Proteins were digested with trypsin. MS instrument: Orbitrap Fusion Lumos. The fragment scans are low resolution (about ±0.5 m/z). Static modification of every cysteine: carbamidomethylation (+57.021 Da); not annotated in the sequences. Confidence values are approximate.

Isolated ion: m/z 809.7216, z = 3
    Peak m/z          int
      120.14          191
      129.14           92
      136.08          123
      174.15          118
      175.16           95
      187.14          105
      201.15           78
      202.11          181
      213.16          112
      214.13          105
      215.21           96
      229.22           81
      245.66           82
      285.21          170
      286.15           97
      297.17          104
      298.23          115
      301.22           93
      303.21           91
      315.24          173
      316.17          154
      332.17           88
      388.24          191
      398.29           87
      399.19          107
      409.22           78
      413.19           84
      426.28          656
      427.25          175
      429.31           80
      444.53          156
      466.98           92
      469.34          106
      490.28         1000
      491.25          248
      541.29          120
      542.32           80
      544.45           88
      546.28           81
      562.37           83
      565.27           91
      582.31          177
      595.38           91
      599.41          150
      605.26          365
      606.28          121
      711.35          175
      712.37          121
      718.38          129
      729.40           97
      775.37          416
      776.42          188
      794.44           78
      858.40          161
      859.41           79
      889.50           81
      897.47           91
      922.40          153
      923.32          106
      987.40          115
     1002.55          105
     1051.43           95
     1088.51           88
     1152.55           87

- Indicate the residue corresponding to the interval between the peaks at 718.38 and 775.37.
  Observed 56.99, residue mass 57.02, matched to glycine (G).

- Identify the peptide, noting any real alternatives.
  NSLGNLFSVETLTEM[+15.9949]GIDPAM[+15.9949]R - 0.99

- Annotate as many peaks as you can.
  y1 +R	175.16
y4 +PAM[+15.9949]	490.28
y4²⁺	245.66
y5 +D	605.26
y5²⁺	303.21
y6 +I	718.38
y7 +G	775.37
y7²⁺	388.24
y8 +M[+15.9949]	922.40
y9 +E	1051.43
y10 +T	1152.55
b2 +NS	202.11
b3 +L	315.24
b6 +GNL	599.41
b3-H2O	297.17
b7-NH3	729.40
a2	174.15
immonium F	120.14
y4+i	491.25
y5+i	606.28
y7+i	776.42
y8+i	923.32

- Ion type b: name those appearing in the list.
  b2, b3 and b6.